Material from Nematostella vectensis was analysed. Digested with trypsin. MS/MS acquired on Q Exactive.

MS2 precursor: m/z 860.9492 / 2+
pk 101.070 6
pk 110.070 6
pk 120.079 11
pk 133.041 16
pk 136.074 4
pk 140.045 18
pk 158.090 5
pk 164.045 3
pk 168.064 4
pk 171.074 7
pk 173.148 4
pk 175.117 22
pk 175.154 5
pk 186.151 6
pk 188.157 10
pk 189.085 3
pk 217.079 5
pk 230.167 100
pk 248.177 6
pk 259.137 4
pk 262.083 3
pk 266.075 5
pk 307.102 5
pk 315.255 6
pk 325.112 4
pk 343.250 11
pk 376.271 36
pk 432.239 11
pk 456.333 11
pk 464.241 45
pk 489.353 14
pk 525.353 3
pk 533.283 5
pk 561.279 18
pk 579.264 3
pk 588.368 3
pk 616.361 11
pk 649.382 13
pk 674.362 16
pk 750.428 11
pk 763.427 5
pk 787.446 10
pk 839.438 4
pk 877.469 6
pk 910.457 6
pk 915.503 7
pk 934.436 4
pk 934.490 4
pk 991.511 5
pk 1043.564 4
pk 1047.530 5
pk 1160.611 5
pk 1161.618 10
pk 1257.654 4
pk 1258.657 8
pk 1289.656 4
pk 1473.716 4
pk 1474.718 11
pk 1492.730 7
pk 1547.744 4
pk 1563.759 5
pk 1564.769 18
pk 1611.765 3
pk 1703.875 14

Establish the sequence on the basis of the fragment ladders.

Precursor (2+) at m/z 860.9492: neutral mass 1719.884 Da.

Beginning at water plus a proton (19.018), read the y ions from the C-terminus:
y1 175.117: +156.099 = R
y ion 464.241: +289.124 = an open gap
y ion 579.264: +115.023 = D
y ion 1047.530: +468.266 = an open gap
y ion 1160.611: +113.081 = L/I
y ion 1289.656: +129.045 = E
Gap between the last y ion and the whole peptide (MH+): 431.24 = a gap (could be A + M, or D + S, after taking off the terminal +229.16, in either order)

b ladder as read from the N-terminus, with a proton (1.007) as the base:
b ion 432.239: +431.232 = a gap (could be A + M, or D + S, after taking off the terminal +229.16, in either order)
b ion 561.279: +129.040 = E
b ion 674.362: +113.083 = L/I
b ion 787.446: +113.084 = L/I
b ion 915.503: +128.057 = Q
b ion 1043.564: +128.061 = Q
b ion 1257.654: +214.090 = a gap (could be D + V, in either order)

Joining the ladders at b 1043.564 and y 579.264: 99.07 = V

What the steps support is [431.232 Da]ELLQQVD[289.124 Da]R; they leave the rest open. Any L could be I.

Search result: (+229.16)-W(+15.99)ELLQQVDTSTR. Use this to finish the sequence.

Gap 431.232 -> (+229.16)-W(+15.99) (431.237)
Gap 289.124 -> TST (289.127)
Calculated mass 1719.899 Da; observed 1719.884 Da.

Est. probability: 90%
Assignments:
- 175.12: y1+
- 464.24: y4+
- 579.26: y5+
- 1047.53: y9+
- 1160.61: y10+
- 1289.66: y11+
- 432.24: b1+
- 561.28: b2+
- 674.36: b3+
- 787.45: b4+
- 915.50: b5+
- 1043.56: b6+
- 1257.65: b8+
- 158.09: y1-NH3+
- 259.14: y2-NH3+
- 533.28: a2+
- 101.07: imm. Q
- 230.17: cleaved tag